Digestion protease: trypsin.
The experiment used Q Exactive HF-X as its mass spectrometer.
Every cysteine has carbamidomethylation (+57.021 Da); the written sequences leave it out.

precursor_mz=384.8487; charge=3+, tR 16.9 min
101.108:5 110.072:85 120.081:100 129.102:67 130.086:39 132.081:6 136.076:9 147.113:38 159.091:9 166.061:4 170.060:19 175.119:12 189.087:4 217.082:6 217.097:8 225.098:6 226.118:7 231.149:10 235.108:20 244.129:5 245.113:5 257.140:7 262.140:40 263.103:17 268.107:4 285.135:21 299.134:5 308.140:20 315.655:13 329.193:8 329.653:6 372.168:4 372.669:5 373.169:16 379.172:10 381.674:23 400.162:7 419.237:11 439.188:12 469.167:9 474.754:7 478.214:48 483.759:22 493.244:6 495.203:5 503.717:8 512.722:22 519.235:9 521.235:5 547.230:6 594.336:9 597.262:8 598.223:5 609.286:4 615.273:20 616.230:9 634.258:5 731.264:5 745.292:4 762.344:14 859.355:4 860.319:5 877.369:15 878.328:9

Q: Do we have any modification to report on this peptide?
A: None to report.

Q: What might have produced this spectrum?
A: KFDFHSEDK
Posterior probability: 99%

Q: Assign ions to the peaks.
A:
imm(F)	120.081
imm(H)	110.072
y1-18	129.102
y4	478.214
y2	262.140
y1-17	130.086
y1	147.113
y6(2+)	381.674
y8(2+)	512.722
internal FH	285.135
internal FD-28	235.108
y5	615.273
y5(2+)	308.140
internal FD	263.103
y3-18	373.169
y7	877.369
y7(2+)	439.188
prec-17(3+)	379.172
internal HSED	469.167
y5-18	597.262
b8(2+)	503.717
internal DFH	400.162
internal FH-28	257.140
internal FDFH	547.230
b5-17(2+)	329.653
internal HS	225.098
internal SE	217.082
y5-18(2+)	299.134
b4-17	521.235
b8-17(2+)	495.203
y6-18(2+)	372.669
a1	101.108
y2-17	245.113
y2-18	244.129
internal SE-28	189.087
internal FHS	372.168
y7-18	859.355

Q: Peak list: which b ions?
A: b8.

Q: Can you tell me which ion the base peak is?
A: m/z 120.081 is due to imm(F), that is, the immonium ion of phenylalanine.